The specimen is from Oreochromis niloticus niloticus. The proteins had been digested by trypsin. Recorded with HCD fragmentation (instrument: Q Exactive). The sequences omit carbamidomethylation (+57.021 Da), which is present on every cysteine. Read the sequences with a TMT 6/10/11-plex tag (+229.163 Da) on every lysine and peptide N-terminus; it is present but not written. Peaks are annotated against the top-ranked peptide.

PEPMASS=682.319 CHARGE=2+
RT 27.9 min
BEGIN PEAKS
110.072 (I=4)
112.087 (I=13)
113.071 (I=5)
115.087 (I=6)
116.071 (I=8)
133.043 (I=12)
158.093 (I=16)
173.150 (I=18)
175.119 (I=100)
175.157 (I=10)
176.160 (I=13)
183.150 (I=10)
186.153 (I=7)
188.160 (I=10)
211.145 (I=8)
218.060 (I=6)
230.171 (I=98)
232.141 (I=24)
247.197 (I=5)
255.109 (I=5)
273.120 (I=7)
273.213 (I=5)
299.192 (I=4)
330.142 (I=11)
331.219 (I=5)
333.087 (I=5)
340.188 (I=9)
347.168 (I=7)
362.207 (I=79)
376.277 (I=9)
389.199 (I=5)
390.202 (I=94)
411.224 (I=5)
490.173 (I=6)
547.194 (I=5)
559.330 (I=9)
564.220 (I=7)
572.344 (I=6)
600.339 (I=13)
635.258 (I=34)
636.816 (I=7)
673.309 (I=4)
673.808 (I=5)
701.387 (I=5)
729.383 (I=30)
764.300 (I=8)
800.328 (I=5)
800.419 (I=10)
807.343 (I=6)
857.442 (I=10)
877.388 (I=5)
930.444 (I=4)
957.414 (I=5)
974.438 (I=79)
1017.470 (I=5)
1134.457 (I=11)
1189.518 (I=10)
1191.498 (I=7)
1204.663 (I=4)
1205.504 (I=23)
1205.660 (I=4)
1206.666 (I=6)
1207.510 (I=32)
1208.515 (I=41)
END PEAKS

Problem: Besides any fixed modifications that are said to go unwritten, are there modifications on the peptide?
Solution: Negative.

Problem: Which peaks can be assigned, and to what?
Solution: 175.119 = y1 | 347.168 = y3 | 564.220 = y5 | 635.258 = y6 | 764.300 = y7 | 877.388 = y8 | 974.438 = y9 | 390.202 = b1 | 600.339 = b3 | 729.383 = b4 | 800.419 = b5 | 857.442 = b6 | 1017.470 = b7 | 1189.518 = b9 | 158.093 = y1-NH3 | 273.120 = y2-NH3 | 330.142 = y3-NH3 | 490.173 = y4-NH3 | 547.194 = y5-NH3 | 957.414 = y9-NH3 | 362.207 = a1 | 572.344 = a3 | 701.387 = a4 | 673.309 = parent-H2O^2 | 673.808 = parent-NH3^2 | 183.150 = internal-PL-CO | 211.145 = internal-PL | 218.060 = internal-GC | 333.087 = internal-CGD | 340.188 = internal-PLE | 411.224 = internal-PLEA | 112.087 = imm R-NH3 | 133.043 = imm C(cam) | 230.171 = cleaved tag

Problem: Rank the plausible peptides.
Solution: CPLEAGCGDR (near certain, 99%)

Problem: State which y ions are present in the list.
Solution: y1, y3, y5, y6, y7, y8 and y9.

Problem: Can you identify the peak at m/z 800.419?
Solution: m/z 800.419 is identified as b5, representing the first 5 residues (CPLEA), charge 1+.

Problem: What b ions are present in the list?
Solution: b1, b3, b4, b5, b6, b7 and b9.